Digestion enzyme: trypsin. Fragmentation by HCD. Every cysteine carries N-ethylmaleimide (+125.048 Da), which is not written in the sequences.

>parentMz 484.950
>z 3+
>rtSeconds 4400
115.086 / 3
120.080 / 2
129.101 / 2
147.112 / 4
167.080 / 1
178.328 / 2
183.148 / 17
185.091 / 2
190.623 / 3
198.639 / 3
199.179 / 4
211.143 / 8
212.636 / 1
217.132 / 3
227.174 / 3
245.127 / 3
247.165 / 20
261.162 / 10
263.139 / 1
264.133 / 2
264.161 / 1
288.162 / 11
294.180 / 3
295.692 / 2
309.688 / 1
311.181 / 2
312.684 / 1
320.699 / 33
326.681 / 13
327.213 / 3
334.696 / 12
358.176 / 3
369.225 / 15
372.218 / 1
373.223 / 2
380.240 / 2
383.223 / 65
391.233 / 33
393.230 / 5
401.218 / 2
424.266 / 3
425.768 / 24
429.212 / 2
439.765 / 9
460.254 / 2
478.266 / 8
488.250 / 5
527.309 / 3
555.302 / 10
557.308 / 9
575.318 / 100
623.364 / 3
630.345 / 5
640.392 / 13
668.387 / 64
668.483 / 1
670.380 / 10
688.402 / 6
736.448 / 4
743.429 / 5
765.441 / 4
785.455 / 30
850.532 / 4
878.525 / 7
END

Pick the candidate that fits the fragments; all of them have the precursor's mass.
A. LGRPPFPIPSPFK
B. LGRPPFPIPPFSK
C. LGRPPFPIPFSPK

A fits best.

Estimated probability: 99%
Identified fragments:
  120.080 imm. F
  129.101 y1-H2O+
  147.112 y1+
  167.080 internal-PS-H2O
  183.148 internal-PI-CO
  185.091 internal-PS
  211.143 internal-PI
  212.636 b4++
  217.132 internal-PF-CO
  245.127 internal-PF
  261.162 b5++
  288.162 y5++
  294.180 y2+
  311.181 internal-GRP
  327.213 b3+
  334.696 b6++
  373.223 y3-H2O+
  383.223 b7++
  391.233 y3+
  393.230 y7++
  424.266 b4+
  429.212 internal-PSPF
  439.765 b8++
  460.254 y4-H2O+
  478.266 y4+
  555.302 y10-NH3++
  557.308 y5-H2O+
  575.318 y5+
  640.392 a6+
  668.387 b6+
  670.380 y12++
  688.402 y6+
  765.441 b7+
  785.455 y7+
  850.532 a8+
  878.525 b8+